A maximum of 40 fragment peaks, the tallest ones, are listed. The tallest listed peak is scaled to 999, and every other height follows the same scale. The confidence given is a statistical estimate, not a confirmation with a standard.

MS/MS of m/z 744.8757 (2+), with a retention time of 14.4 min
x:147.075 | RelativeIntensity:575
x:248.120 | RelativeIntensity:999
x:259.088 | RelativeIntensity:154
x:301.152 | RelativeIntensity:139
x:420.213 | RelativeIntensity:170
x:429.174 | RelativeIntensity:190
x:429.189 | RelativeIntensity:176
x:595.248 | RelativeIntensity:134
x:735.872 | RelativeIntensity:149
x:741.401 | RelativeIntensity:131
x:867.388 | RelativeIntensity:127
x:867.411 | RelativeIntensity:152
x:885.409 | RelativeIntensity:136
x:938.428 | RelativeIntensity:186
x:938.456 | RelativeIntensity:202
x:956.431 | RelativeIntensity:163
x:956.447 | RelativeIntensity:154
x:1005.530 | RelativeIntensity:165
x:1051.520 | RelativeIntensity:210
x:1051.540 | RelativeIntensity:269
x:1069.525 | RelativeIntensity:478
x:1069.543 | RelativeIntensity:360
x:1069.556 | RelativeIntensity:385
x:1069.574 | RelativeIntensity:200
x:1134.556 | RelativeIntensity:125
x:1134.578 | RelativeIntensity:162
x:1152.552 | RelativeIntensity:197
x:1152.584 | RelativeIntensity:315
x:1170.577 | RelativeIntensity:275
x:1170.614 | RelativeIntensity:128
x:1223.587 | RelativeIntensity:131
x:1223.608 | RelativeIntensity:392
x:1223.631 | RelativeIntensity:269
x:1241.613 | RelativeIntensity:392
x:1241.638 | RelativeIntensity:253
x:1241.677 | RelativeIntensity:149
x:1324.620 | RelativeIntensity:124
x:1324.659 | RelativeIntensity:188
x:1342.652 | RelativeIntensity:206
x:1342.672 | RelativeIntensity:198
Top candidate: EGLM(ox)TTVHAITATQ (0.99)
PTMs: oxidation on M4; Molecular formula: C62H105N17O23S; Theoretical neutral mass: 1487.7290 Da; Precursor mass error: +5.3 ppm; Protein: Glyceraldehyde-3-phosphate dehydrogenase (GAPDH, P04406); Protein positions: 172-185; Species: Homo sapiens; Residues whose order the peaks leave open: E1-V7
Peak assignments:
147.075 → y1
248.120 → y2
420.213 → y4
741.401 → y7
885.409 → b8
956.447 → b9
1069.543 → b10
1170.577 → b11
1241.613 → b12
1342.672 → b13
301.152 → y3-H2O
429.174 → b4-H2O
867.411 → b8-H2O
938.428 → b9-H2O
1005.530 → b10-CH4SO
1051.520 → b10-H2O
1152.584 → b11-H2O
1223.608 → b12-H2O
1324.659 → b13-H2O
735.872 → parent-H2O(2+)

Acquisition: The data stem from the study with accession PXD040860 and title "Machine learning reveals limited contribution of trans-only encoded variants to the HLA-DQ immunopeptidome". The sample originates from Homo sapiens. Recorded for this sample: run type: fraction series; strain: IHW09060; material: HLA-homozygous B lymphoblastoid cells; medium: RPMI with 15% fetal bovine serum and sodium pyruvate; extract: HLA-DQ-bound peptides (SPVL3 antibody affinity eluate); fraction: RP-HPLC fraction 22. Take into account that no protease digestion was applied to these peptides. Measurements were performed with TripleTOF 5600 as the instrument.